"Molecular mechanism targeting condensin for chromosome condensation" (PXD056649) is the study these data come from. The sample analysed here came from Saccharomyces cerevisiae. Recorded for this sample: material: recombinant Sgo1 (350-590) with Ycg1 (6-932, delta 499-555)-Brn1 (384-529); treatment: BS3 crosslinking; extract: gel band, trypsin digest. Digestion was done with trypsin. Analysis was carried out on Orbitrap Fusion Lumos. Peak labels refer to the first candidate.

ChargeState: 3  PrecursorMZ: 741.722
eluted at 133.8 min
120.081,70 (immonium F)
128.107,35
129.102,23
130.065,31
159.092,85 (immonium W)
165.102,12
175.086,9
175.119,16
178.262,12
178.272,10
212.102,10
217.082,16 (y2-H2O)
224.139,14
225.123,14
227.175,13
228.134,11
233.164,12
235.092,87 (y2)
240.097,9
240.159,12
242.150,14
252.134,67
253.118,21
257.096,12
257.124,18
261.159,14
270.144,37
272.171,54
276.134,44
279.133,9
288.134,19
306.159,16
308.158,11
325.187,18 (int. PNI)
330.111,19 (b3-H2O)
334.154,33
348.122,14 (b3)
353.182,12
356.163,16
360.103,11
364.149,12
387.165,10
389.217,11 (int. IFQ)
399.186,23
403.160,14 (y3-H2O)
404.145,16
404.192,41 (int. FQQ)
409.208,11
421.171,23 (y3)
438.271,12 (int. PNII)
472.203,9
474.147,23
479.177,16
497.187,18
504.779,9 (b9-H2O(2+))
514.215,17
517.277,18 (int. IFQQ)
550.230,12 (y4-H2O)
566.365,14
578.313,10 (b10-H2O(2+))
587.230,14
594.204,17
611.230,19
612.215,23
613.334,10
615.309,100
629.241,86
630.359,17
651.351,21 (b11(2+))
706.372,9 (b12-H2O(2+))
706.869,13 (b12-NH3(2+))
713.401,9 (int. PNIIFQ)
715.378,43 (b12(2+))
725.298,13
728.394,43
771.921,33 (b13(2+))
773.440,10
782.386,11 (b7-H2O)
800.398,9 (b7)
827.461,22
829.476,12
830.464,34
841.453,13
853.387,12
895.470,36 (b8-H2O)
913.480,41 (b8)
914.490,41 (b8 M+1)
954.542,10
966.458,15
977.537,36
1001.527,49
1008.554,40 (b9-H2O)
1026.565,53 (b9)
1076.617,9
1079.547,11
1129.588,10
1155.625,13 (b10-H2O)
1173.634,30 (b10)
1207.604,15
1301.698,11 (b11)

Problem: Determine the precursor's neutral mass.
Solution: Using (m/z − 1.00728) × 3, the mass is 2222.144 Da.

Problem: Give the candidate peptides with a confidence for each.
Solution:
* EAM[Oxidation]LKPNIIFQQLLFWTD: very strong, 99%

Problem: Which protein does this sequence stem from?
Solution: Condensin complex subunit 3 (YCG1, Q06680), residues 794 to 811.

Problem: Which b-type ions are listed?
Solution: b3, b7, b8, b9, b10, b11, b12 and b13.